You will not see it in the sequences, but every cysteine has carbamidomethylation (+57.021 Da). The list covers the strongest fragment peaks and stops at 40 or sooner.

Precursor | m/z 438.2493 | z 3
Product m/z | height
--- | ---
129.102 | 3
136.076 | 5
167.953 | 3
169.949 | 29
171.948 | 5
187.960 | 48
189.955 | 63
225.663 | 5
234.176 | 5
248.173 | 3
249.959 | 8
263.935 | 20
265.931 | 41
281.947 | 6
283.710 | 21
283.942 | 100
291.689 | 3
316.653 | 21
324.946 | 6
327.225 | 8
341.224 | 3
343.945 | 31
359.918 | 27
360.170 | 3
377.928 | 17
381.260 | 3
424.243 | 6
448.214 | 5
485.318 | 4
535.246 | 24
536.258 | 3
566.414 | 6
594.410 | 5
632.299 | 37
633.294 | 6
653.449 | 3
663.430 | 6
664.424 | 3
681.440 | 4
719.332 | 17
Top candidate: KRLPVSPSGRTD, 0.90
Mods: none
Calculated monoisotopic mass: 1311.7259 Da
Mass error: +0.1 ppm
Protein match: Ankyrin-2 (ANK2, Q01484)
Explained peaks: 632.299 is y6, 535.246 is y5, 316.653 is y6++, 719.332 is y7, 663.430 is b6-H2O, 566.414 is a5, 448.214 is y4, 594.410 is b5, 681.440 is b6, 360.170 is y7++, 381.260 is b3-NH3, 248.173 is b4++, 653.449 is a6, 341.224 is b6++

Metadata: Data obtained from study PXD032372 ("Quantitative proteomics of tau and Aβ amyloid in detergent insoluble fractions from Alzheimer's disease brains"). Source species: Homo sapiens. Recorded for this sample: material: frontal cortex; clinical group: Alzheimer's disease. The protease used was Lys-N. Which instrument and fragmentation? Orbitrap Eclipse and HCD.